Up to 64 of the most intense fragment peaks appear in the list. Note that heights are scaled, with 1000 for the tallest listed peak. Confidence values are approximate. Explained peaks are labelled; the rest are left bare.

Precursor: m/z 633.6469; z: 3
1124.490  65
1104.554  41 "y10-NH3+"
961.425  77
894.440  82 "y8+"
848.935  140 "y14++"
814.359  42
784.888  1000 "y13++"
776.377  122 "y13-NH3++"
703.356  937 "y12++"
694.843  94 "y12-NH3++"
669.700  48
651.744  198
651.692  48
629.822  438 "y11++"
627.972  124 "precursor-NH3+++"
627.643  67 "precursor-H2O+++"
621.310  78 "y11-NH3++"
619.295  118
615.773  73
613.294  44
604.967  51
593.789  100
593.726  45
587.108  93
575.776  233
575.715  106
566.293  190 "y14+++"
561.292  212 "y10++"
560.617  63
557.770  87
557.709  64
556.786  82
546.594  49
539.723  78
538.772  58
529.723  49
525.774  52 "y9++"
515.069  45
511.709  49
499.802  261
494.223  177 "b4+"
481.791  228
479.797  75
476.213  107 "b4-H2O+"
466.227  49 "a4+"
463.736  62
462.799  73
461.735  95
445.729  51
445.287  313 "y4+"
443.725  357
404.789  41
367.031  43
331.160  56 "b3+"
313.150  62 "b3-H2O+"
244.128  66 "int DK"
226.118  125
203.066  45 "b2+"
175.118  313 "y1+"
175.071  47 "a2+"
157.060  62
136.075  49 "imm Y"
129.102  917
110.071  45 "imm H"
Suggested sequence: SDKYFHARGNYDAAKR - 0.99
Modifications: none
Error: +0.3 ppm
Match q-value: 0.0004
Precursor neutral mass: 1897.919 Da
Order not shown by the fragments: S1-D2, G9-D12, A13-K15

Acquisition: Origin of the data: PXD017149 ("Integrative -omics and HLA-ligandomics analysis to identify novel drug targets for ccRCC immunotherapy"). Sample from Homo sapiens. Conditions of this sample: material: tumor tissue; clinical group: clear cell renal cell carcinoma; extract: HLA class II peptides (Tü39 and L243 immunoprecipitation). Which protease was used? None; the peptides were measured undigested. MS/MS on LTQ Orbitrap, fragmentation by HCD.